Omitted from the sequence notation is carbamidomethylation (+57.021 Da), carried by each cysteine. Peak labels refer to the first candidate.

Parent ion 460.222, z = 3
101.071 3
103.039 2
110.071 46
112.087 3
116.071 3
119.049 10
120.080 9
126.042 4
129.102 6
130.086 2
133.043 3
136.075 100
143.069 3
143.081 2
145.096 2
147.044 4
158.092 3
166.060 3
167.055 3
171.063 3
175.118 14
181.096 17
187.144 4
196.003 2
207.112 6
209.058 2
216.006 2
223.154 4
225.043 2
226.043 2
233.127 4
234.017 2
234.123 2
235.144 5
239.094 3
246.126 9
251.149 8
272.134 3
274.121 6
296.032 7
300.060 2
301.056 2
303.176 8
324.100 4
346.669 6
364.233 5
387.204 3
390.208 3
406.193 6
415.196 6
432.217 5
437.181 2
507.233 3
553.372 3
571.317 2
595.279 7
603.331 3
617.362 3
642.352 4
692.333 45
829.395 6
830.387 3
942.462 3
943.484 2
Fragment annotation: imm. H (110.07); imm. R-NH3 (112.09); imm. C(cam) (133.04); imm. Y (136.08); y(1)-NH3 (158.09); y(1) (175.12); LH-CO internal (223.15); CL-CO internal (246.13); LH internal (251.15); CL internal (274.12); y(3) (303.18); b(2) (324.10); y(6)^2 (346.67); LLH internal (364.23); CLL internal (387.20); y(7)-H2O^2 (406.19); y(7)^2 (415.20); y(4) (432.22); b(3) (437.18); y(5) (595.28); y(6) (692.33); y(7) (829.40); y(8) (942.46)
Peptide candidates:
#1 YCLLHPYEGAR - very high
Mods: only the fixed ones
Source protein: Phosphoribosylformylglycinamidine synthase subunit PurL (purL, A0A0K2G9U4)
Measured neutral mass: 1377.644 Da

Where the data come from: organism=Nitrospira moscoviensis. Experimental condition: run type: fraction series; strain: M-1; genome: NZ_CP011801.1; material: cells; medium: NOB mineral salts medium with nitrite; setting: membrane bioreactor, steady state; extract: soluble protein fraction, high pH reversed-phase fractionated; fraction: high pH fraction 4. Proteins were digested with trypsin. Instrument for these spectra: Q Exactive.